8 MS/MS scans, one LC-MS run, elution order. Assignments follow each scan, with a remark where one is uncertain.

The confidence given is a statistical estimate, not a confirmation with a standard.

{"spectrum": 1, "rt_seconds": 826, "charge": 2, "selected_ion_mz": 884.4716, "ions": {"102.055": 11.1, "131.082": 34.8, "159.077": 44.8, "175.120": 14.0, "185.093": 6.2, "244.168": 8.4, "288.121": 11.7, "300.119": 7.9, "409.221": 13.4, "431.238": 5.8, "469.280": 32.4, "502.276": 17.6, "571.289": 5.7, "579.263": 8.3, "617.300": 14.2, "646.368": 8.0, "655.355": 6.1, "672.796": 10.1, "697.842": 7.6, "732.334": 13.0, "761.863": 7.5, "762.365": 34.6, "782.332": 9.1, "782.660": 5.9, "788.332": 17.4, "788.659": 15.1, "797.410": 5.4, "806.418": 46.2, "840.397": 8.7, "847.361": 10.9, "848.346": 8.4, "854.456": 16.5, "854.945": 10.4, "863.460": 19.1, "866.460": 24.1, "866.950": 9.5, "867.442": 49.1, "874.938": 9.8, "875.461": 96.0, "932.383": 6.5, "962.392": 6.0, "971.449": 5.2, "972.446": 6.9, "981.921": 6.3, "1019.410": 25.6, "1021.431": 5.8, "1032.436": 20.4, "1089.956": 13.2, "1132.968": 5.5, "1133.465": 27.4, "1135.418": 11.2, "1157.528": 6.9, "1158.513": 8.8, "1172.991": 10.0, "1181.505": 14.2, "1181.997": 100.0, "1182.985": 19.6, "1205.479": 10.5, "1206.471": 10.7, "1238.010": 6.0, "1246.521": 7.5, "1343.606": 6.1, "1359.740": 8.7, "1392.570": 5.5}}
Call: GRVEEHILGRPDAYR (0.60); else something unlisted (0.40)
Precursor neutral mass: 1766.929 Da
Ion assignments: 102.06: immonium E, 175.12: y1, 409.22: y3, 571.29: b5, 797.41: b14(2+), 875.46: parent-H2O(2+)
Apparently also in the isolation window: SAEPSDTVERADADADGDDDDAQQR, 3+, precursor 883.70. Ions: 159.08: b2, 288.12: b3, 431.24: y3, 502.28: y4, 617.30: y5

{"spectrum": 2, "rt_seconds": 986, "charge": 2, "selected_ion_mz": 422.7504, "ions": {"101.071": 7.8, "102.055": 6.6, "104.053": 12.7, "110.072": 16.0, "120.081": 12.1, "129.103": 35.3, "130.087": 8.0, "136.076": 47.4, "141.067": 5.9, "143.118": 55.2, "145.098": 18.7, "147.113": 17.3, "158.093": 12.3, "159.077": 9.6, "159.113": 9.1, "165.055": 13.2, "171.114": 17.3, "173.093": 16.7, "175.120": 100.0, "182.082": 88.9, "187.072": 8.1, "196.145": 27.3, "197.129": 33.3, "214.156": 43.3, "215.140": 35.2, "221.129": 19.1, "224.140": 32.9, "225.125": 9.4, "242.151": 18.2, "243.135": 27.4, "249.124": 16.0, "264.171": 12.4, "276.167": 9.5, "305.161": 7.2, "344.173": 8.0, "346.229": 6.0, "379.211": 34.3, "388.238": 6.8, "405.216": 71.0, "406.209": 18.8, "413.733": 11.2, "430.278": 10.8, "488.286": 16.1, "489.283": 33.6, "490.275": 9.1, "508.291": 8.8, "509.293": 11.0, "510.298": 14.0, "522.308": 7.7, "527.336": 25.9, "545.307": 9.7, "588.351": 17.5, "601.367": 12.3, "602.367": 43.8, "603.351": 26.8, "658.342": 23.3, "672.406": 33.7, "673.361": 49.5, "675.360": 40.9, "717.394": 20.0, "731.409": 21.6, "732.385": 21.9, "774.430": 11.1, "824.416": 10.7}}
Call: LELTAAAR (0.85); else something unlisted (0.15)
Modifications: none; Precursor error: +5.7 ppm; Backbone bonds with an ion: 5 of 7; Precursor neutral mass: 843.486 Da
Ion assignments: 102.06: immonium E, 158.09: y1-NH3, 175.12: y1, 215.14: a2, 225.13: b2-H2O, 243.14: b2, 388.24: y4, 489.28: y5, 510.30: b5-H2O, 602.37: y6, 731.41: y7

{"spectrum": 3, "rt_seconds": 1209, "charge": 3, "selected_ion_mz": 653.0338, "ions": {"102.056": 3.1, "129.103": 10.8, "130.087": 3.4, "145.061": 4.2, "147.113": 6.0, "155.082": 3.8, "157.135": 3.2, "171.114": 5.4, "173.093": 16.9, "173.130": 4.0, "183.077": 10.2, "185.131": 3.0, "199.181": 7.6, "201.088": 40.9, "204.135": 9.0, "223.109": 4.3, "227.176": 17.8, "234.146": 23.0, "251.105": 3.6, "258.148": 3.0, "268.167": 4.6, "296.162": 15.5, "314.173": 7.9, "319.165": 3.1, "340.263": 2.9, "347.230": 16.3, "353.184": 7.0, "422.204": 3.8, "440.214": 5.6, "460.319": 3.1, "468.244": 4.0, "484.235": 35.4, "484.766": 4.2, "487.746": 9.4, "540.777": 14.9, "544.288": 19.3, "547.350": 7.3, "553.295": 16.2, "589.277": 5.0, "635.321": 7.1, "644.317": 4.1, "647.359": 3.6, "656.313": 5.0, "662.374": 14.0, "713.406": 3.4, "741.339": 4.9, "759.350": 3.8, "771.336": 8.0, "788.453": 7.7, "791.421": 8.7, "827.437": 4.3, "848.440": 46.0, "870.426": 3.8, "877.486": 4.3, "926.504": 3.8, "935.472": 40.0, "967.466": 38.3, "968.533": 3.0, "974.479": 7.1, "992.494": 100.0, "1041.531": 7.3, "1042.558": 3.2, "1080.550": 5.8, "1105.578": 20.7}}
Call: SINRLENVDKGSIIVDGK (0.90)
Modifications: none; Precursor error: +7.9 ppm; Backbone bonds with an ion: 8 of 17; Protein match: Amino acid ABC transporter, ATP-binding protein (DVU_1236, Q72CP7); Residues: 53-70; Precursor neutral mass: 1956.080 Da
Ion assignments: 102.06: immonium E, 129.10: y1-H2O, 130.09: y1-NH3, 147.11: y1, 173.13: a2, 204.14: y2, 319.17: y3, 647.36: parent-NH3(3+), 713.41: b6, 788.45: y8, 827.44: b7, 877.49: b16(2+), 926.50: b8, 1041.53: b9
Apparently also in the isolation window: EALGSGEDSIISK, 2+, precursor 653.33. Ions: 201.09: b2, 234.15: y2, 314.17: b3, 347.23: y3, 547.35: y5, 662.37: y6, 791.42: y7, 848.44: y8, 935.47: y9, 992.49: y10, 1105.58: y11

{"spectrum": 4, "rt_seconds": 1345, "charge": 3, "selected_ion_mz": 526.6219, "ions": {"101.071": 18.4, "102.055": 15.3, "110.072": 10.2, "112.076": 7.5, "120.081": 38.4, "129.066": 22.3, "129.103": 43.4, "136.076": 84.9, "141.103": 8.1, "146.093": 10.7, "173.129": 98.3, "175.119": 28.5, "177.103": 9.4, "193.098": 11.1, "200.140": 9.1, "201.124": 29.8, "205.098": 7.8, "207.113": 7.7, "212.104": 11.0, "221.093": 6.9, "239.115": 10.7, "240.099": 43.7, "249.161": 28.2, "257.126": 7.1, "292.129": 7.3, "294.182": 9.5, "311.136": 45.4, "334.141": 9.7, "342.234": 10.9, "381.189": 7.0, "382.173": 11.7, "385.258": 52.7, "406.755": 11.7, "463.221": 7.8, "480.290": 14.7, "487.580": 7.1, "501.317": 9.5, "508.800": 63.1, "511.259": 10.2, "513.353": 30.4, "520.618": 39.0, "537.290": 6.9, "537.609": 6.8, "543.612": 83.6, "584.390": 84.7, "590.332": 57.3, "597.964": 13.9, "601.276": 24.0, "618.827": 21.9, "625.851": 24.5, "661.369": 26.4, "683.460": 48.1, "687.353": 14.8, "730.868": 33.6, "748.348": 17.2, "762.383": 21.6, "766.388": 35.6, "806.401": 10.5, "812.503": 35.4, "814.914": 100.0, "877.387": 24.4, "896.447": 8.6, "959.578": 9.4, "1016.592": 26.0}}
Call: QQAAYGFEVAKPIR (0.99)
Modifications: none; Precursor error: +4.9 ppm; Backbone bonds with an ion: 11 of 13; Protein match: Uncharacterized protein (Dvul_0947, A0A0H3A7F6); Residues: 126-139; Precursor neutral mass: 1576.844 Da
Ion assignments: 101.07: a1, 102.06: immonium E, 120.08: immonium F, 136.08: immonium Y, 175.12: y1, 177.10: GF-CO internal, 193.10: YG-CO internal, 200.14: AK internal, 205.10: GF internal, 221.09: YG internal, 239.12: b2-H2O, 240.10: b2-NH3, 257.13: b2, 292.13: AYG internal, 311.14: b3-NH3, 334.14: GFE internal, 342.23: y6(2+), 381.19: b4-H2O, 382.17: b4-NH3, 385.26: y3, 406.76: y7(2+), 480.29: y8(2+), 508.80: y9(2+), 513.35: y4, 520.62: parent-H2O(3+), 584.39: y5, 590.33: y10(2+), 601.28: b6-H2O, 625.85: y11(2+), 661.37: y12(2+), 683.46: y6, 748.35: b7-H2O, 812.50: y7, 877.39: b8-H2O, 959.58: y8, 1016.59: y9

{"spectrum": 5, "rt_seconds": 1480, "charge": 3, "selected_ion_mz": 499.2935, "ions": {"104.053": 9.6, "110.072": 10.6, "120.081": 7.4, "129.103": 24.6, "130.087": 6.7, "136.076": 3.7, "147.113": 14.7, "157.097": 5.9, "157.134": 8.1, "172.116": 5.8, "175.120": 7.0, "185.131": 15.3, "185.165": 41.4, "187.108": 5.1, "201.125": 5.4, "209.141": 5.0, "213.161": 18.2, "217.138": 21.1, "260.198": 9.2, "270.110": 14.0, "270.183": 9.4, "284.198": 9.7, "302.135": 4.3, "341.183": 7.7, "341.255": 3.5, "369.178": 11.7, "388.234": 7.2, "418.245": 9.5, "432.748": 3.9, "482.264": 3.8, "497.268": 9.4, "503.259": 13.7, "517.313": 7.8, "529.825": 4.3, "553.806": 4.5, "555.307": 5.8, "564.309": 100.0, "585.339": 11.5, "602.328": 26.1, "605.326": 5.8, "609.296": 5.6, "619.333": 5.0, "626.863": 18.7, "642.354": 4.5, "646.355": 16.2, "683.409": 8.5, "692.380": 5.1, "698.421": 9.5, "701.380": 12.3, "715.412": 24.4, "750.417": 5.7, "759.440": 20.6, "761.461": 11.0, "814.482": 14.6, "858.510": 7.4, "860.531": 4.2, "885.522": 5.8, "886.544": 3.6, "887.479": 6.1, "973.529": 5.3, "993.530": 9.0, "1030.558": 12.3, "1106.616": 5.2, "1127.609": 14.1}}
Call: IVGVPGDVIEVRDK (0.99)
Modifications: none; Precursor error: +12.1 ppm; Backbone bonds with an ion: 11 of 13; Protein match: Signal peptidase I (lepB, Q72E75); Residues: 95-108; Precursor neutral mass: 1494.859 Da
Ion assignments: 129.10: y1-H2O, 130.09: y1-NH3, 147.11: y1, 157.10: VG internal, 185.17: a2, 213.16: b2, 270.11: PGD internal, 270.18: b3, 369.18: VPGD internal, 418.25: y3, 482.26: PGDVI internal, 517.31: y4, 555.31: y10-H2O(2+), 564.31: y10(2+), 605.33: y11-NH3(2+), 642.35: y12(2+), 646.36: y5, 759.44: y6, 858.51: y7, 973.53: y8, 1030.56: y9, 1127.61: y10

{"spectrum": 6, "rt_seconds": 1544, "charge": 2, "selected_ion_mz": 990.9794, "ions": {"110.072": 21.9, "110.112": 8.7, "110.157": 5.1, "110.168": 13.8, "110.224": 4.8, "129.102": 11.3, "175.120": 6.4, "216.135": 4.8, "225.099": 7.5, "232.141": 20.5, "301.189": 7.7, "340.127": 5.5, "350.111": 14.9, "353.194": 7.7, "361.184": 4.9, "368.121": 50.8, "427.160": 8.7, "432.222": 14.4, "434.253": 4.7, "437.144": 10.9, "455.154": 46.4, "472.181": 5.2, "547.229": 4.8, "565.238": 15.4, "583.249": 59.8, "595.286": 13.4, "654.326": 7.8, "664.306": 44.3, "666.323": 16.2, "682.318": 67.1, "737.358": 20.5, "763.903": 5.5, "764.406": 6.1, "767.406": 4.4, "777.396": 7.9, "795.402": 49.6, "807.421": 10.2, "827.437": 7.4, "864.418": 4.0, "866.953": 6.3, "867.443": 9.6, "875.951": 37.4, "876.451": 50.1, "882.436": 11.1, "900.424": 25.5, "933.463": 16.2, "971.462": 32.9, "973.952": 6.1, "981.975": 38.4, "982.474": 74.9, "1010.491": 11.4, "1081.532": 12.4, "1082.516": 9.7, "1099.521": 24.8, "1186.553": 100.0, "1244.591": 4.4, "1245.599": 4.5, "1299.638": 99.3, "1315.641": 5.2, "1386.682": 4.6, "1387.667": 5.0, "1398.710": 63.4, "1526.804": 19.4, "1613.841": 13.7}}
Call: DDHSKVISQAYAAYAEGR (0.99)
Modifications: none; Precursor error: +5.3 ppm; Backbone bonds with an ion: 17 of 17; Protein match: A-type ATP synthase subunit B (atpB, Q6LYE6); Residues: 368-385; Precursor neutral mass: 1979.944 Da
Ion assignments: 110.07: immonium H, 175.12: y1, 216.14: SK internal, 225.10: HS internal, 232.14: y2, 340.13: a3, 350.11: b3-H2O, 353.19: HSK internal, 361.18: y3, 368.12: b3, 427.16: a4, 432.22: y4, 437.14: b4-H2O, 455.15: b4, 565.24: b5-H2O, 583.25: b5, 595.29: y5, 654.33: a6, 664.31: b6-H2O, 666.32: y6, 682.32: b6, 737.36: y7, 763.90: y14(2+), 764.41: y14(2+) M+1, 767.41: a7, 777.40: b7-H2O, 795.40: b7, 807.42: y15(2+), 864.42: b8-H2O, 866.95: y16-H2O(2+), 867.44: y16-NH3(2+), 875.95: y16(2+), 876.45: y16(2+) M+1, 882.44: b8, 900.42: y8, 933.46: y17(2+), 971.46: y9, 981.98: parent-H2O(2+), 982.47: parent-NH3(2+), 1010.49: b9, 1081.53: b10, 1099.52: y10, 1186.55: y11, 1244.59: b11, 1245.60: b11 M+1, 1299.64: y12, 1315.64: b12, 1386.68: b13, 1398.71: y13, 1526.80: y14, 1613.84: y15

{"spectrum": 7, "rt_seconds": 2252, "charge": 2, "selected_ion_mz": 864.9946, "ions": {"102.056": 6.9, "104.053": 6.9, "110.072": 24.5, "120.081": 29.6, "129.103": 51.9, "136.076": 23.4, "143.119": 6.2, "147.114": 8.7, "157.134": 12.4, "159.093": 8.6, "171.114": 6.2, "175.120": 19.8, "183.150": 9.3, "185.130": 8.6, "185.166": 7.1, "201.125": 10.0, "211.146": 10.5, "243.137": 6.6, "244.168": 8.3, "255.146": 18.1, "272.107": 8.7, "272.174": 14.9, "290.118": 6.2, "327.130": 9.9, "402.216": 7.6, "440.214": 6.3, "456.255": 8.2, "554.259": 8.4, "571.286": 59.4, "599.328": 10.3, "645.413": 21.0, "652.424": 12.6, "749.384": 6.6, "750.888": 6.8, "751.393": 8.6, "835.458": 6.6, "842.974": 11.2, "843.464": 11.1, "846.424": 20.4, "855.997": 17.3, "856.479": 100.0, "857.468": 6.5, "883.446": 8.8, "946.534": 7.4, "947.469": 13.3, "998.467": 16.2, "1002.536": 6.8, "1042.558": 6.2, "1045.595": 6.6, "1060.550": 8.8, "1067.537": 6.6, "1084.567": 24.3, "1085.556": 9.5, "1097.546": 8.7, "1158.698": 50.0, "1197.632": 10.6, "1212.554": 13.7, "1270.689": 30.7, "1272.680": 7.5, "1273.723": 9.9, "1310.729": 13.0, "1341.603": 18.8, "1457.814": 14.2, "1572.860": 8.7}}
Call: RLGEDIVATELLFPR (0.99)
Modifications: none; Precursor error: +10.2 ppm; Backbone bonds with an ion: 10 of 14; Protein match: Molybdopterin molybdenumtransferase (moeA, Q726W6); Residues: 136-150; Precursor neutral mass: 1727.975 Da
Ion assignments: 102.06: immonium E, 120.08: immonium F, 143.12: LG-CO internal, 171.11: LG internal, 175.12: y1, 243.14: EL internal, 255.15: y2-NH3, 272.17: y2, 402.22: y3-NH3, 456.26: b4, 554.26: b5-NH3, 571.29: b5, 599.33: b11(2+), 645.41: y5, 856.00: parent-H2O(2+), 856.48: parent-NH3(2+), 946.53: y8, 1045.60: y9, 1067.54: b10-NH3, 1084.57: b10, 1158.70: y10, 1197.63: b11, 1273.72: y11, 1310.73: b12, 1457.81: b13, 1572.86: y14
Apparently also in the isolation window: MSAVEDVDFSELMTR, 2+, precursor 865.40. Ions: 290.12: b3, 998.47: y8, 1212.55: y10, 1341.60: y11

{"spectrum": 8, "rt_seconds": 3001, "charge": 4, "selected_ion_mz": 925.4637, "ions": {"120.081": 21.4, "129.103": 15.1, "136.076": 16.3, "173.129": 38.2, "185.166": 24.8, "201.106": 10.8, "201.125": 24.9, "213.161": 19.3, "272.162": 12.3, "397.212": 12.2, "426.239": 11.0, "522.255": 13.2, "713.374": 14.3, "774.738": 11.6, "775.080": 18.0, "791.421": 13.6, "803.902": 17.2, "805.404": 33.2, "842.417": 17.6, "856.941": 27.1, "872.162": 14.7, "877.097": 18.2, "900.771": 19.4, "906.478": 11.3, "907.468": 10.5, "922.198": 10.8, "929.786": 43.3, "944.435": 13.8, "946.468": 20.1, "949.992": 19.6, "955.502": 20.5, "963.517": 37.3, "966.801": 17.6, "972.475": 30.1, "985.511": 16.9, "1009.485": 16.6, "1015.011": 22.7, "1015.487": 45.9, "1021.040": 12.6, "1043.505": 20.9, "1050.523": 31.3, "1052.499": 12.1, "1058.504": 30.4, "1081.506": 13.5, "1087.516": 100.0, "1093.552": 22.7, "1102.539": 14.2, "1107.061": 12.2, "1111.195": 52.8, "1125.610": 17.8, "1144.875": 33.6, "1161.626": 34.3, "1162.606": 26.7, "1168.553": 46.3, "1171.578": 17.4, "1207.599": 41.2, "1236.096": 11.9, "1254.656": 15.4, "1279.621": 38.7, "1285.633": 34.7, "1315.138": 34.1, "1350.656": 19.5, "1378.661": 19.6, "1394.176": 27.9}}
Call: VLESKQENDLEPMSEASVMVEVEGIIEHTAATGR (0.90)
Modifications: none; Precursor error: +11.9 ppm; Backbone bonds with an ion: 14 of 33; Protein match: Citramalate synthase (DVU_1914, Q72AS7); Residues: 408-441; Precursor neutral mass: 3697.826 Da
Ion assignments: 185.17: a2, 213.16: b2, 522.26: b9(2+), 713.37: y7, 791.42: y15(2+), 805.40: y23(3+), 842.42: y8, 856.94: y16(2+), 906.48: y17(2+), 944.44: b17(2+), 949.99: y18(2+), 955.50: y9, 985.51: y19(2+), 1043.51: b9, 1093.55: y21(2+), 1125.61: y11, 1207.60: y23(2+), 1254.66: y12, 1285.63: b11

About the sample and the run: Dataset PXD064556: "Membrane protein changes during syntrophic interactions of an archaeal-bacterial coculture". The study covers Nitratidesulfovibrio vulgaris str. Hildenborough and Methanococcus maripaludis S2. The protease used was trypsin. Peptides were fragmented with HCD and the spectra were recorded on Orbitrap Exploris 480.